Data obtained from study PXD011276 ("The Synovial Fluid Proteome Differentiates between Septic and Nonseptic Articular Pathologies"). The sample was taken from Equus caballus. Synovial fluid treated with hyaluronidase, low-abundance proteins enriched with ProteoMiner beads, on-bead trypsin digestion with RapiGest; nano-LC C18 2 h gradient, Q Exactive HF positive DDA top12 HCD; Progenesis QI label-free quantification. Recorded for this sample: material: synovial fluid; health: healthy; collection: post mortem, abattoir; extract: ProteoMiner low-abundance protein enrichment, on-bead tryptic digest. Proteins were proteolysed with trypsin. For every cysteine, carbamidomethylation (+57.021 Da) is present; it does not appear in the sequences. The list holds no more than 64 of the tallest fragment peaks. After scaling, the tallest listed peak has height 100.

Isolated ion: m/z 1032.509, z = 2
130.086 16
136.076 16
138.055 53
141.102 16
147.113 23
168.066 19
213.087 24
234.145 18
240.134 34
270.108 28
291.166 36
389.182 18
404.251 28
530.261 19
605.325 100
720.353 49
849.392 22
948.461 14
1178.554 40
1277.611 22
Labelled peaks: y1 at 147.113; y2 at 234.145; y3 at 291.166; y4 at 404.251; y7 at 605.325; y8 at 720.353; y9 at 849.392; y10 at 948.461; y12 at 1178.554; y13 at 1277.611; y1-NH3 at 130.086; b2-H2O at 240.134; int(PD) at 213.087; int(GPD) at 270.108
Call: EKGPDFLVTEVEN[+0.9840]GGSLGSK, 0.99
Formula: C89H142N22O34; Calculated mass: 2063.0059 Da; Backbone bonds with an ion: 10 of 19; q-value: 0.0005; Source protein: Pyruvate kinase (PKM, A0A3Q2I196); Residues: 253-272; Taxon: Equus caballus; Measured neutral mass: 2063.003 Da; Stretches of unproven order: E1-L7, T9-E10, G14-S16